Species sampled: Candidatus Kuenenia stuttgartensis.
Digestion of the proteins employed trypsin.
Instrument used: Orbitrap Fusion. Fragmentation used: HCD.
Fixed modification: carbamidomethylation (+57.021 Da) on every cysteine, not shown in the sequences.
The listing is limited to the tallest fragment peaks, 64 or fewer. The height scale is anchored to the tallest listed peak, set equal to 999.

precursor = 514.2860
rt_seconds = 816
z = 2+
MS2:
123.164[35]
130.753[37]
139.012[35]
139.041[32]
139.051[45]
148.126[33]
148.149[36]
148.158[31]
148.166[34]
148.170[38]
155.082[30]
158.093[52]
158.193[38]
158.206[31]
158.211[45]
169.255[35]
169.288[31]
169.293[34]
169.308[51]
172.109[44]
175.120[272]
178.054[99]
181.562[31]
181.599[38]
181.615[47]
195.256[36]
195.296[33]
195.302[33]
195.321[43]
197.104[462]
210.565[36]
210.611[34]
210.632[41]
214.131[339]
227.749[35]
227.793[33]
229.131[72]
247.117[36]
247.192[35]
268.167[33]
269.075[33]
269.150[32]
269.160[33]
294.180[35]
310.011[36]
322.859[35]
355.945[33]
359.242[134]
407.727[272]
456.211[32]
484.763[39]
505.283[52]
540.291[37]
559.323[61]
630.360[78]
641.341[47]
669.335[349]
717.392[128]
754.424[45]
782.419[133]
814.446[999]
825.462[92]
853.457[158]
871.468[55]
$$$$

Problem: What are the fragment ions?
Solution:
175.120  y1 +R
359.242  y3 +IA
559.323  y5 +AE
630.360  y6 +A
717.392  y7 +S
814.446  y8 +P
407.727  y8++
214.131  b2 +GR
540.291  b6
669.335  b7 +E
782.419  b8 +I
853.457  b9 +A
158.093  y1-NH3
229.131  y2-NH3
197.104  b2-NH3
641.341  a7
754.424  a8
825.462  a9
505.283  precursor-H2O++
456.211  internal PSAAE

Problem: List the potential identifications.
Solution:
1. GRPSAAEIAR (secure)

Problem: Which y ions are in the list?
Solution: y1, y3, y5, y6, y7 and y8.